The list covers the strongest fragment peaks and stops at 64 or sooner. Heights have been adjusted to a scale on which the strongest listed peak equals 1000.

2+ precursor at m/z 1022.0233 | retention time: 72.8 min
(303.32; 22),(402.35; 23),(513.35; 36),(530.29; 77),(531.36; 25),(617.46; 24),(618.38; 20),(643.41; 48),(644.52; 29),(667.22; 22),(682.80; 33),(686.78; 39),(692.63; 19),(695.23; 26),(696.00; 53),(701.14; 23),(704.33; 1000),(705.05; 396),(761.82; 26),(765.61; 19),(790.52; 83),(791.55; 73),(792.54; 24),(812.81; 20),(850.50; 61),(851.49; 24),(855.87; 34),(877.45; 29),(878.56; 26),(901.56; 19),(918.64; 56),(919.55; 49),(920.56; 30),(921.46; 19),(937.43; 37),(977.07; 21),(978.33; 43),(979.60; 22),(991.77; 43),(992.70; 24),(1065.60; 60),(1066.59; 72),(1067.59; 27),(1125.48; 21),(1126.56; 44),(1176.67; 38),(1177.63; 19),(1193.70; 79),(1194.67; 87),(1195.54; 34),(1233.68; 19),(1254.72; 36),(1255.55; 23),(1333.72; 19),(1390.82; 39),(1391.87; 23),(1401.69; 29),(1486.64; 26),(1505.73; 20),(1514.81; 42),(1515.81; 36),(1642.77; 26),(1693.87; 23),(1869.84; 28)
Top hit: VAYSTDGRQFQFIQVAGR, very strong
Modifications: none
Formula: C91H139N27O27
Calculated monoisotopic mass: 2042.0334 Da
Matched intensity: 47%
Cleavages seen: 9 of 17
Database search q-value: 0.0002
Peak assignments: 704.33 (y12++), 790.52 (y7), 1193.70 (y10), 530.29 (y5), 850.50 (b8), 1065.60 (y9), 918.64 (y8), 643.41 (y6), 1176.67 (y10-NH3), 513.35 (y5-NH3), 531.36 (y5 iso1), 851.49 (b8 iso1), 402.35 (y4), 303.32 (y3), 1125.48 (b10), 901.56 (y8-NH3), 1177.63 (y10-NH3 iso1)

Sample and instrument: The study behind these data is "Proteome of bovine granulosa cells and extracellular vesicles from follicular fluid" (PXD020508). The sample was obtained from Bos taurus. Sample conditions: material: follicular fluid extracellular vesicles; setting: small antral follicles 3-6 mm; extract: SDS-PAGE 10 bands, in-gel trypsin digest. Digestion: trypsin. MS used: LTQ Orbitrap Velos. The fragment scans are low resolution (about ±0.5 m/z).